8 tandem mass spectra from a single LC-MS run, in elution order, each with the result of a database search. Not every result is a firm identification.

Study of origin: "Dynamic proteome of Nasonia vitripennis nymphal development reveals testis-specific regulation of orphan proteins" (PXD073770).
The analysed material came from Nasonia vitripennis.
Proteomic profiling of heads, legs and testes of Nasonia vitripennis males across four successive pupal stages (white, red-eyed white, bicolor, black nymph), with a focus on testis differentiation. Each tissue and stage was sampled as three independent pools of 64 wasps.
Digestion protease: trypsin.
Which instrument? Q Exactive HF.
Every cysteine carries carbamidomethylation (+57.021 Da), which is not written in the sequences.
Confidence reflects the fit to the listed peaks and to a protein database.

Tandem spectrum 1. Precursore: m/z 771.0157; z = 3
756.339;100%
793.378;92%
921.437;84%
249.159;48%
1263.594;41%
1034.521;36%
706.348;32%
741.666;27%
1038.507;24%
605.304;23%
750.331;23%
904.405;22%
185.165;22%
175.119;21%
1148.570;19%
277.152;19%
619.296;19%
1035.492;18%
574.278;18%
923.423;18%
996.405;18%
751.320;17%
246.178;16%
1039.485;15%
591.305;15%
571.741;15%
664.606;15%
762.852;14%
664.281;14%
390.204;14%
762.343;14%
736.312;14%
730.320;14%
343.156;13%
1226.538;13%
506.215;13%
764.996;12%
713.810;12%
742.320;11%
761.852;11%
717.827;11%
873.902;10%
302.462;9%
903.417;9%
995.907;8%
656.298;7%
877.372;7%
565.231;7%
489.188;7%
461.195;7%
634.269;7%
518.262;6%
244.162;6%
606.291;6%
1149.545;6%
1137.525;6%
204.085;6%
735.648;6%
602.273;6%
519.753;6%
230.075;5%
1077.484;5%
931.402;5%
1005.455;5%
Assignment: AGPSHDPSQHAGMPSWHIAGDR
Match confidence: uncertain, 60%
Also possible: something else [uncertain, 40%]
Ion assignments:
756.339;100% ?
793.378;92% ?
921.437;84% ?
249.159;48% ?
1263.594;41% ?
1034.521;36% ?
706.348;32% ?
741.666;27% ?
1038.507;24% y9
605.304;23% ?
750.331;23% ?
904.405;22% ?
185.165;22% ?
175.119;21% y1
1148.570;19% ?
277.152;19% ?
619.296;19% ?
1035.492;18% ?
574.278;18% ?
923.423;18% y8-H2O
996.405;18% b10-H2O
751.320;17% ?
246.178;16% ?
1039.485;15% ?
591.305;15% ?
571.741;15% b12^2+
664.606;15% ?
762.852;14% ?
664.281;14% ?
390.204;14% ?
762.343;14% ?
736.312;14% ?
730.320;14% ?
343.156;13% ?
1226.538;13% y11
506.215;13% ?
764.996;12% p-H2O^3+
713.810;12% ?
742.320;11% ?
761.852;11% ?
717.827;11% y13^2+
873.902;10% y16^2+
302.462;9% ?
903.417;9% ?
995.907;8% ?
656.298;7% ?
877.372;7% b9
565.231;7% b6
489.188;7% ?
461.195;7% ?
634.269;7% ?
518.262;6% ?
244.162;6% ?
606.291;6% ?
1149.545;6% ?
1137.525;6% ?
204.085;6% ?
735.648;6% ?
602.273;6% ?
519.753;6% y9^2+
230.075;5% ?
1077.484;5% ?
931.402;5% y17^2+
1005.455;5% ?

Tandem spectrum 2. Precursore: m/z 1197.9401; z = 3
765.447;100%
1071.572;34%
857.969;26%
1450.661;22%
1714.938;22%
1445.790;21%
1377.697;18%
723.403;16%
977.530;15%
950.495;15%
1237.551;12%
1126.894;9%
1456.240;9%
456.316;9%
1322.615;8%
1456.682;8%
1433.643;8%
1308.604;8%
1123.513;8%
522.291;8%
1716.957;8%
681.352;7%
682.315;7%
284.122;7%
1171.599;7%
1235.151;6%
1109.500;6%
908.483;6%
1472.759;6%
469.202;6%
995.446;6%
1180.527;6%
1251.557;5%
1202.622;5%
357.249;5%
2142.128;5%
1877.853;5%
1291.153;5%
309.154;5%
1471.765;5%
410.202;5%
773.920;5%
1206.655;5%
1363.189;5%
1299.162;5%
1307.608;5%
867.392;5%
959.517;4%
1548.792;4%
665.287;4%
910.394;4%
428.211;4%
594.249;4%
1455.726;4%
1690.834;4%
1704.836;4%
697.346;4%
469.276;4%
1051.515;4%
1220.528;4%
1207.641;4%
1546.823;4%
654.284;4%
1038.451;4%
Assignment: AAAPADNAGQQQGAAQPQTTPATPAATKPDPPDVLPK
Match confidence: probable, 90%
Bonds covered: 18 of 36
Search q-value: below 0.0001
Ion assignments:
765.447;100% y7
1071.572;34% y21^2+
857.969;26% y17^2+
1450.661;22% b16
1714.938;22% y17
1445.790;21% y14
1377.697;18% ?
723.403;16% y14^2+
977.530;15% y9
950.495;15% y19-NH3^2+
1237.551;12% ?
1126.894;9% y34^3+
1456.240;9% y29^2+ iso1
456.316;9% y4
1322.615;8% b15
1456.682;8% ?
1433.643;8% b16-NH3
1308.604;8% ?
1123.513;8% b12
522.291;8% internal-PPDVL
1716.957;8% ?
681.352;7% ?
682.315;7% b8
284.122;7% internal-PAD
1171.599;7% ?
1235.151;6% y25^2+
1109.500;6% ?
908.483;6% y18^2+
1472.759;6% ?
469.202;6% internal-PADNA
995.446;6% b11
1180.527;6% b13
1251.557;5% b14
1202.622;5% ?
357.249;5% y3
2142.128;5% y21
1877.853;5% b20
1291.153;5% ?
309.154;5% ?
1471.765;5% ?
410.202;5% ?
773.920;5% y15^2+
1206.655;5% y11
1363.189;5% y27^2+
1299.162;5% y26^2+
1307.608;5% ?
867.392;5% b10
959.517;4% y9-H2O
1548.792;4% ?
665.287;4% b8-NH3
910.394;4% ?
428.211;4% internal-PQTT
594.249;4% b7-NH3
1455.726;4% y29^2+
1690.834;4% ?
1704.836;4% ?
697.346;4% ?
469.276;4% internal-PAATK
1051.515;4% ?
1220.528;4% ?
1207.641;4% ?
1546.823;4% y15
654.284;4% ?
1038.451;4% ?

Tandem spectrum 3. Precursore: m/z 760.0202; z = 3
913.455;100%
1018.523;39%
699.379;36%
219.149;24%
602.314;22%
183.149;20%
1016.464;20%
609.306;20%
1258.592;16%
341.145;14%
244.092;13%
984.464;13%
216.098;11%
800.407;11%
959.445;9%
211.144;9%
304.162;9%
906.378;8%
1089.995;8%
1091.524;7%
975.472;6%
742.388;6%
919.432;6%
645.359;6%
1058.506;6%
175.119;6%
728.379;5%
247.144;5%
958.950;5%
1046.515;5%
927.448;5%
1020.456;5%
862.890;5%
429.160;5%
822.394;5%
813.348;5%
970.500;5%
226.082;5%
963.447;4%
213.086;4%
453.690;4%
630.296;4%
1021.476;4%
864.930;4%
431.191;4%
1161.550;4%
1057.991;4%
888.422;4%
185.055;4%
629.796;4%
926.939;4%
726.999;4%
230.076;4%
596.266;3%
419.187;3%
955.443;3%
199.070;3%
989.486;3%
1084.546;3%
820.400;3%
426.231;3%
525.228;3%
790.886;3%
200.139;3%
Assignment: VFDCIM[Oxidation]NYKKDECEGLLK
Match confidence: probable, 90%
Bonds covered: 5 of 17
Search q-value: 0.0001
Taxon: Nasonia vitripennis
Ion assignments:
913.455;100% ?
1018.523;39% ?
699.379;36% ?
219.149;24% a2
602.314;22% ?
183.149;20% ?
1016.464;20% y16^2+
609.306;20% ?
1258.592;16% ?
341.145;14% ?
244.092;13% ?
984.464;13% y16-CH4SO^2+
216.098;11% ?
800.407;11% ?
959.445;9% y15^2+ iso1
211.144;9% ?
304.162;9% ?
906.378;8% ?
1089.995;8% y17^2+
1091.524;7% ?
975.472;6% ?
742.388;6% ?
919.432;6% ?
645.359;6% ?
1058.506;6% ?
175.119;6% ?
728.379;5% ?
247.144;5% b2
958.950;5% y15^2+
1046.515;5% ?
927.448;5% ?
1020.456;5% ?
862.890;5% ?
429.160;5% ?
822.394;5% y13^2+
813.348;5% ?
970.500;5% ?
226.082;5% ?
963.447;4% y8
213.086;4% ?
453.690;4% ?
630.296;4% ?
1021.476;4% ?
864.930;4% ?
431.191;4% ?
1161.550;4% ?
1057.991;4% y17-CH4SO^2+
888.422;4% ?
185.055;4% ?
629.796;4% ?
926.939;4% ?
726.999;4% y17^3+
230.076;4% ?
596.266;3% ?
419.187;3% ?
955.443;3% ?
199.070;3% ?
989.486;3% ?
1084.546;3% ?
820.400;3% ?
426.231;3% ?
525.228;3% ?
790.886;3% ?
200.139;3% ?
Probable co-eluting peptide: GSSVHYQM[Oxidation]IPDASNELIDER, 3+, precursor 759.69. Ions: y1 175.12, y2 304.16, y3 419.19, y5 645.36, b8 906.38, y8 975.47, y9 1046.52, y11 1258.59

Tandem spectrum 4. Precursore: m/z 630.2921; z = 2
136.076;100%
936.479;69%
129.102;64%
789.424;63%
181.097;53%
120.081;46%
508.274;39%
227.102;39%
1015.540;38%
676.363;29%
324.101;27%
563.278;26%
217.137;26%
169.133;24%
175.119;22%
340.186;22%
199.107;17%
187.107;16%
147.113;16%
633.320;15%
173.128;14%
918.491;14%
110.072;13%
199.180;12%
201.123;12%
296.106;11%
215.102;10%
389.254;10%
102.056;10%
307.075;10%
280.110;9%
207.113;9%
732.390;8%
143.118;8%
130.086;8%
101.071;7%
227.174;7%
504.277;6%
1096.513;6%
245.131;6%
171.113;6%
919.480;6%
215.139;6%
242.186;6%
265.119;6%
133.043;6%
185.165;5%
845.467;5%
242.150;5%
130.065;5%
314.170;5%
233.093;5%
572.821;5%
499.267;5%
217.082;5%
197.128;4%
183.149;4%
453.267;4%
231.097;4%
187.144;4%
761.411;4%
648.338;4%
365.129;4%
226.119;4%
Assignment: YCFGVEDTLR
Match confidence: secure, 99%
Bonds covered: 8 of 9
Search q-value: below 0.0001
Taxon: Nasonia vitripennis
Ion assignments:
136.076;100% immonium Y
936.479;69% y8
129.102;64% ?
789.424;63% y7
181.097;53% ?
120.081;46% immonium F
508.274;39% ?
227.102;39% ?
1015.540;38% ?
676.363;29% ?
324.101;27% b2
563.278;26% ?
217.137;26% ?
169.133;24% ?
175.119;22% y1
340.186;22% ?
199.107;17% ?
187.107;16% ?
147.113;16% ?
633.320;15% y5
173.128;14% ?
918.491;14% ?
110.072;13% ?
199.180;12% ?
201.123;12% ?
296.106;11% a2
215.102;10% ?
389.254;10% y3
102.056;10% immonium E
307.075;10% ?
280.110;9% ?
207.113;9% ?
732.390;8% y6
143.118;8% ?
130.086;8% ?
101.071;7% ?
227.174;7% ?
504.277;6% y4
1096.513;6% y9
245.131;6% ?
171.113;6% ?
919.480;6% ?
215.139;6% ?
242.186;6% ?
265.119;6% ?
133.043;6% immonium C(cam)
185.165;5% ?
845.467;5% ?
242.150;5% ?
130.065;5% ?
314.170;5% ?
233.093;5% ?
572.821;5% ?
499.267;5% ?
217.082;5% ?
197.128;4% ?
183.149;4% ?
453.267;4% ?
231.097;4% ?
187.144;4% ?
761.411;4% ?
648.338;4% ?
365.129;4% internal-CFG
226.119;4% ?
Probable co-eluting peptide: LMPEIISTAER, 2+, precursor 630.34. Ions: b2 245.13, y5 563.28, y6 676.36, y8 918.49, y9 1015.54

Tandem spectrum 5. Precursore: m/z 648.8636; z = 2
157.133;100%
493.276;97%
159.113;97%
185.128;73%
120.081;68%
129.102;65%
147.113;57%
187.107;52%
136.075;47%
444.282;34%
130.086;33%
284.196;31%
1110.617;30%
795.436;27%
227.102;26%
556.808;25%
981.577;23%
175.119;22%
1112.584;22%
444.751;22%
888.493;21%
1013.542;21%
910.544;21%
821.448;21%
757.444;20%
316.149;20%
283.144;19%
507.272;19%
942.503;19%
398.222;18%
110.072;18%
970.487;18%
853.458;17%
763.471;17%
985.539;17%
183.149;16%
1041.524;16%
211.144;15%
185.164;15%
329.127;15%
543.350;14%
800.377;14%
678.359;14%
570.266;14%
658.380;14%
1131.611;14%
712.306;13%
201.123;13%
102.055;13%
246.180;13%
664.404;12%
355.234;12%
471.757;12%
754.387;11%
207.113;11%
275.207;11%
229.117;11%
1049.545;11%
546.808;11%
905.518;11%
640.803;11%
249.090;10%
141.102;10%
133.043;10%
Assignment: SVEAFVEFIKK
Match confidence: secure, 99%
Bonds covered: 7 of 10
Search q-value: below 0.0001
Ion assignments:
157.133;100% ?
493.276;97% ?
159.113;97% a2
185.128;73% ?
120.081;68% immonium F
129.102;65% y1-H2O
147.113;57% y1
187.107;52% b2
136.075;47% ?
444.282;34% ?
130.086;33% y1-NH3
284.196;31% ?
1110.617;30% y9
795.436;27% ?
227.102;26% ?
556.808;25% ?
981.577;23% y8
175.119;22% ?
1112.584;22% ?
444.751;22% ?
888.493;21% ?
1013.542;21% ?
910.544;21% y7
821.448;21% ?
757.444;20% ?
316.149;20% b3
283.144;19% ?
507.272;19% ?
942.503;19% ?
398.222;18% ?
110.072;18% ?
970.487;18% ?
853.458;17% ?
763.471;17% y6
985.539;17% ?
183.149;16% ?
1041.524;16% ?
211.144;15% ?
185.164;15% ?
329.127;15% ?
543.350;14% ?
800.377;14% ?
678.359;14% ?
570.266;14% ?
658.380;14% ?
1131.611;14% ?
712.306;13% ?
201.123;13% ?
102.055;13% immonium E
246.180;13% ?
664.404;12% y5
355.234;12% ?
471.757;12% ?
754.387;11% ?
207.113;11% ?
275.207;11% y2
229.117;11% ?
1049.545;11% ?
546.808;11% y9-H2O^2+
905.518;11% ?
640.803;11% ?
249.090;10% ?
141.102;10% ?
133.043;10% ?

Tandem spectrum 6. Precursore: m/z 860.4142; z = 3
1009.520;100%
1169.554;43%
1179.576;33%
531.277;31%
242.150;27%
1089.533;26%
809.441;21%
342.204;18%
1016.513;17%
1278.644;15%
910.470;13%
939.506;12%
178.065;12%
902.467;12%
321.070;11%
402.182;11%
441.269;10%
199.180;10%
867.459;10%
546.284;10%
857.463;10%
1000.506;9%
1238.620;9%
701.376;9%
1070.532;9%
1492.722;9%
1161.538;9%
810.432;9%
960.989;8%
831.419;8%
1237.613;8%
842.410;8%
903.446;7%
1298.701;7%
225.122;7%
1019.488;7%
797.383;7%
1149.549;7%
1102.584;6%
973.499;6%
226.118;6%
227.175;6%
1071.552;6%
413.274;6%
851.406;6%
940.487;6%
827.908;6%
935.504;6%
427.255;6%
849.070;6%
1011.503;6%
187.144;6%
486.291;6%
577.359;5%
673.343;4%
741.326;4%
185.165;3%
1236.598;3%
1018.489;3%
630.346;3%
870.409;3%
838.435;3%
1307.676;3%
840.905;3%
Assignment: LQCCPTSDGSAAVILANEDFVRR
Match confidence: probable, 90%
Bonds covered: 7 of 22
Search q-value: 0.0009
Taxon: Nasonia vitripennis
Ion assignments:
1009.520;100% y19^2+
1169.554;43% y21^2+
1179.576;33% ?
531.277;31% ?
242.150;27% b2
1089.533;26% y20^2+
809.441;21% y15^2+
342.204;18% ?
1016.513;17% ?
1278.644;15% ?
910.470;13% y17^2+
939.506;12% ?
178.065;12% ?
902.467;12% ?
321.070;11% ?
402.182;11% b3
441.269;10% ?
199.180;10% ?
867.459;10% ?
546.284;10% ?
857.463;10% ?
1000.506;9% y19-H2O^2+
1238.620;9% ?
701.376;9% ?
1070.532;9% ?
1492.722;9% ?
1161.538;9% ?
810.432;9% ?
960.989;8% y18^2+
831.419;8% ?
1237.613;8% ?
842.410;8% ?
903.446;7% ?
1298.701;7% ?
225.122;7% b2-NH3
1019.488;7% ?
797.383;7% ?
1149.549;7% ?
1102.584;6% ?
973.499;6% ?
226.118;6% ?
227.175;6% ?
1071.552;6% ?
413.274;6% ?
851.406;6% ?
940.487;6% ?
827.908;6% ?
935.504;6% ?
427.255;6% ?
849.070;6% ?
1011.503;6% ?
187.144;6% ?
486.291;6% ?
577.359;5% y4
673.343;4% ?
741.326;4% ?
185.165;3% ?
1236.598;3% ?
1018.489;3% ?
630.346;3% ?
870.409;3% ?
838.435;3% ?
1307.676;3% ?
840.905;3% ?

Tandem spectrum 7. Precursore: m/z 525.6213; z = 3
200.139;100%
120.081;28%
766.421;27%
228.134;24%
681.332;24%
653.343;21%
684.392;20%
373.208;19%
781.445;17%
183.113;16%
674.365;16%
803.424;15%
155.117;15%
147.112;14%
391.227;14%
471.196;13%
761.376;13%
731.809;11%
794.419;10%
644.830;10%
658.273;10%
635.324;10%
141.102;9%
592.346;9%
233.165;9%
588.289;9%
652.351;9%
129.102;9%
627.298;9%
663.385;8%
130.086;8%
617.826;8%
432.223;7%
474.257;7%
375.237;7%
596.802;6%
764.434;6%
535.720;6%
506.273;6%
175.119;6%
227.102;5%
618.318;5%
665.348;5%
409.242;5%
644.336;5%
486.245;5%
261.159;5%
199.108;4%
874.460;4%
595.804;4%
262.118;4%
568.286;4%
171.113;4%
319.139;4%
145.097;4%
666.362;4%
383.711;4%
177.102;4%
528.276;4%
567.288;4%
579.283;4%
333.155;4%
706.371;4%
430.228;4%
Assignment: TPEEVALATAFNALK
Match confidence: probable, 90%
Bonds covered: 6 of 14
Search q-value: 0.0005
Taxon: Nasonia vitripennis
Ion assignments:
200.139;100% ?
120.081;28% immonium F
766.421;27% ?
228.134;24% ?
681.332;24% ?
653.343;21% ?
684.392;20% ?
373.208;19% ?
781.445;17% ?
183.113;16% ?
674.365;16% ?
803.424;15% ?
155.117;15% ?
147.112;14% y1
391.227;14% ?
471.196;13% ?
761.376;13% ?
731.809;11% ?
794.419;10% ?
644.830;10% ?
658.273;10% ?
635.324;10% ?
141.102;9% ?
592.346;9% y5
233.165;9% ?
588.289;9% ?
652.351;9% ?
129.102;9% y1-H2O
627.298;9% b6
663.385;8% y6
130.086;8% y1-NH3
617.826;8% ?
432.223;7% ?
474.257;7% ?
375.237;7% ?
596.802;6% ?
764.434;6% y7
535.720;6% ?
506.273;6% ?
175.119;6% ?
227.102;5% ?
618.318;5% ?
665.348;5% ?
409.242;5% ?
644.336;5% ?
486.245;5% ?
261.159;5% ?
199.108;4% b2
874.460;4% ?
595.804;4% ?
262.118;4% ?
568.286;4% ?
171.113;4% a2
319.139;4% ?
145.097;4% ?
666.362;4% ?
383.711;4% ?
177.102;4% ?
528.276;4% ?
567.288;4% ?
579.283;4% ?
333.155;4% ?
706.371;4% ?
430.228;4% ?

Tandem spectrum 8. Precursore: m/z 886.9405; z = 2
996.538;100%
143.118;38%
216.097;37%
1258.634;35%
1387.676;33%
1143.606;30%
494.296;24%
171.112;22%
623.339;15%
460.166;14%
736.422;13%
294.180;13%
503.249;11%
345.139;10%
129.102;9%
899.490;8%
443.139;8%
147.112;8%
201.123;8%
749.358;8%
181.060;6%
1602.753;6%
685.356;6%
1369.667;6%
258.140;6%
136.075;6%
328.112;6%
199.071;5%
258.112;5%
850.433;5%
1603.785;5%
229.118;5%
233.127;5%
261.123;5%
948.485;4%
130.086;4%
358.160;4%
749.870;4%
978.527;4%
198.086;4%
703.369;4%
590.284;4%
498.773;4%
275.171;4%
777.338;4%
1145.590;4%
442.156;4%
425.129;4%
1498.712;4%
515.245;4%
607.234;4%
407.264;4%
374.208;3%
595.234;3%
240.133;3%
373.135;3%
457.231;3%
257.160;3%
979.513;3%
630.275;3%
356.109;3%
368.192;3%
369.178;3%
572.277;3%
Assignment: GISQEDFPYLESLFK
Match confidence: secure, 99%
Bonds covered: 12 of 14
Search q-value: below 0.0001
Ion assignments:
996.538;100% y8
143.118;38% a2
216.097;37% internal-SQ
1258.634;35% y10
1387.676;33% y11
1143.606;30% y9
494.296;24% y4
171.112;22% b2
623.339;15% y5
460.166;14% internal-SQED
736.422;13% y6
294.180;13% y2
503.249;11% internal-PYLE
345.139;10% internal-SQE
129.102;9% y1-H2O
899.490;8% y7
443.139;8% ?
147.112;8% y1
201.123;8% internal-IS
749.358;8% y12-H2O^2+
181.060;6% ?
1602.753;6% y13
685.356;6% ?
1369.667;6% y11-H2O
258.140;6% ?
136.075;6% immonium Y
328.112;6% ?
199.071;5% ?
258.112;5% ?
850.433;5% ?
1603.785;5% ?
229.118;5% ?
233.127;5% internal-PY-CO
261.123;5% internal-PY
948.485;4% ?
130.086;4% y1-NH3
358.160;4% ?
749.870;4% ?
978.527;4% y8-H2O
198.086;4% internal-SQ-H2O
703.369;4% internal-PYLESL
590.284;4% internal-PYLES
498.773;4% y8^2+
275.171;4% ?
777.338;4% b7
1145.590;4% ?
442.156;4% ?
425.129;4% ?
1498.712;4% y12-NH3
515.245;4% b5
607.234;4% ?
407.264;4% y3
374.208;3% internal-PYL
595.234;3% ?
240.133;3% b3-H2O
373.135;3% internal-QED
457.231;3% ?
257.160;3% ?
979.513;3% y8-NH3
630.275;3% b6
356.109;3% ?
368.192;3% b4-H2O
369.178;3% b4-NH3
572.277;3% ?